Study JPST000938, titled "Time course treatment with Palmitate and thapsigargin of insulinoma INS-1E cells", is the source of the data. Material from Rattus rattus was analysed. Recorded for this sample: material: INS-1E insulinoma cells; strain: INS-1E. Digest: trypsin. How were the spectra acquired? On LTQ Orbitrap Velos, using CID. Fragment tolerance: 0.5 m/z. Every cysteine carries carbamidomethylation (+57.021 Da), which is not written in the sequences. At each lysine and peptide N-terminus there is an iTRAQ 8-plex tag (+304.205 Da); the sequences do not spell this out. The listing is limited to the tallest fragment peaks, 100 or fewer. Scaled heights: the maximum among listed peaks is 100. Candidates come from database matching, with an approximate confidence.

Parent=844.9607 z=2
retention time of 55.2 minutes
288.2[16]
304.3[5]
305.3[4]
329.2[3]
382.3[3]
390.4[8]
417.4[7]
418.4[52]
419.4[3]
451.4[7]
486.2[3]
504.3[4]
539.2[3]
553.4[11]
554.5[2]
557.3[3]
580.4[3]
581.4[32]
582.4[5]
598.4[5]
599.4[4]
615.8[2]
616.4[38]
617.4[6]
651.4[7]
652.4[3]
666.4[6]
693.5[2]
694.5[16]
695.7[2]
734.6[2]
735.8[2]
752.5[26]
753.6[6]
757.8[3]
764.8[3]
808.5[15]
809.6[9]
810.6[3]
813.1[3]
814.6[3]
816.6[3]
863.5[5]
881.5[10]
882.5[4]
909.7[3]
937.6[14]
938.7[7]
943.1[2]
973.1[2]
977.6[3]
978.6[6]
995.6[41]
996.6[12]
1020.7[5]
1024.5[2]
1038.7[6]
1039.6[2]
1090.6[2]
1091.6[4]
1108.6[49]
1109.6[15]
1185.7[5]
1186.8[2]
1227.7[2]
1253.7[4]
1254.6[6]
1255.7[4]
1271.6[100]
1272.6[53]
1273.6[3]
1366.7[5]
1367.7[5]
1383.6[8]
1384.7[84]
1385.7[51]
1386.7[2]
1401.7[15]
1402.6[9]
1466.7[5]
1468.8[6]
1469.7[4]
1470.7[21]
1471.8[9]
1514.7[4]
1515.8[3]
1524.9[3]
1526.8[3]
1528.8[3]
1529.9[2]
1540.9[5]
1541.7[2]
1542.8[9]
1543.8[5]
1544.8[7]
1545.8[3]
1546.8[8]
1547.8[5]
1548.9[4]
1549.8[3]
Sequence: LYLNETFSELR 0.99
Formula: C70[13C]7H121N18[15N]O23
Monoisotopic mass: 1687.9088 Da
Order taken from the database: none
Identified fragments:
* 288.2 = y2
* 390.4 = a1
* 417.4 = y3
* 418.4 = b1
* 419.4 = b1 M+1
* 504.3 = y4
* 553.4 = a2
* 581.4 = b2
* 582.4 = b2 M+1
* 651.4 = y5
* 652.4 = y5 M+1
* 666.4 = a3
* 694.5 = b3
* 695.7 = b3 M+1
* 752.5 = y6
* 753.6 = y6 M+1
* 808.5 = b4
* 809.6 = b4 M+1
* 863.5 = y7-H2O
* 881.5 = y7
* 882.5 = y7 M+1
* 937.6 = b5
* 938.7 = b5 M+1
* 978.6 = y8-NH3
* 995.6 = y8
* 996.6 = y8 M+1
* 1020.7 = b6-H2O
* 1038.7 = b6
* 1039.6 = b6 M+1
* 1090.6 = y9-H2O
* 1091.6 = y9-NH3
* 1108.6 = y9
* 1109.6 = y9 M+1
* 1185.7 = b7
* 1186.8 = b7 M+1
* 1253.7 = y10-H2O
* 1271.6 = y10
* 1272.6 = y10 M+1
* 1384.7 = b9-NH3
* 1385.7 = b9-NH3 M+1
* 1401.7 = b9
* 1402.6 = b9 M+1
* 1514.7 = b10
* 1515.8 = b10 M+1